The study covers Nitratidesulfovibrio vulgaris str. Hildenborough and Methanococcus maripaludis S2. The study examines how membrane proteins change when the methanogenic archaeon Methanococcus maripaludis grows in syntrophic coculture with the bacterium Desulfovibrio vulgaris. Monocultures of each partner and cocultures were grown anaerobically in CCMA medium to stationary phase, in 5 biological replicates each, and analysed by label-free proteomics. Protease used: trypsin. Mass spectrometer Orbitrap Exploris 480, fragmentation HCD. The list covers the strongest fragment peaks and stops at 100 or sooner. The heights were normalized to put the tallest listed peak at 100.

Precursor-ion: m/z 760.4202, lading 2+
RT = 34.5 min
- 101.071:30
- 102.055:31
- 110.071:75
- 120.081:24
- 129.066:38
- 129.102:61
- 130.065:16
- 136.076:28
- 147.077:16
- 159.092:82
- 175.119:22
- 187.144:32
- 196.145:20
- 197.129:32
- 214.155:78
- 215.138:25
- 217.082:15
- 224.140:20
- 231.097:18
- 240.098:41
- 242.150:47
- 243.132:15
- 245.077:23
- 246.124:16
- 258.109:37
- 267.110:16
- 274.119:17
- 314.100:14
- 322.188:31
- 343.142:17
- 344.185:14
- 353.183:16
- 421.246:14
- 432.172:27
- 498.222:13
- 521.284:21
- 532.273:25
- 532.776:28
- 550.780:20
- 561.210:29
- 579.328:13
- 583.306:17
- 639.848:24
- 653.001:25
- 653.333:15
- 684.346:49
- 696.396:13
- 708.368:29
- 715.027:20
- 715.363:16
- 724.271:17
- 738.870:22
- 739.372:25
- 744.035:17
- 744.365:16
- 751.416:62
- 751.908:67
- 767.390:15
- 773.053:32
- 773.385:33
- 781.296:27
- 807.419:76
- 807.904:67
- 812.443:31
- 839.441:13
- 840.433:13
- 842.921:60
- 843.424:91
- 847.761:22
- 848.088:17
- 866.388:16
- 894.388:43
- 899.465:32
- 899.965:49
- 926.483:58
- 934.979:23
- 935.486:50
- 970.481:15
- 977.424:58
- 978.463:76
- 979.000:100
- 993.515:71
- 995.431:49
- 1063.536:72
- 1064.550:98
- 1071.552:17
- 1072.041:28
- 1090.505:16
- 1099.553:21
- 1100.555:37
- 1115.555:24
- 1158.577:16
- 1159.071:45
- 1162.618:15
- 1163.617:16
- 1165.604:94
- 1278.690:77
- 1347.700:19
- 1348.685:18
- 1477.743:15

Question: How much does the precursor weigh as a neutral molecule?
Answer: 1518.826 Da, found by subtracting 1.00728 from the m/z and multiplying the difference by 2.

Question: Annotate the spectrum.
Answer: 175.119 y1; 322.188 y2; 579.328 y4; 708.368 y5; 993.515 y7; 1064.550 y8; 532.776 y8++; 1165.604 y9; 583.306 y9++; 1278.690 y10; 639.848 y10++; 696.396 y11++; 242.150 b2; 224.140 b2-H2O; 101.071 a1; 214.155 a2; 751.416 parent-H2O++; 751.908 parent-NH3++; 102.055 imm. E; 120.081 imm. F; 159.092 imm. W

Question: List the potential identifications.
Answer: QIITAWVEKEFR
ID confidence: 0.99
Probable co-eluting peptide: YMHEYGLTIEQLSSWSAIAHENAVHNKYAQFR (5+, m/z 759.57): 432.172 b3; 521.284 y4; 561.210 b4; 684.346 y5; 781.296 b6; 812.443 y6; 894.388 b7; 926.483 y7; 995.431 b8; 1162.618 y9; 1347.700 y11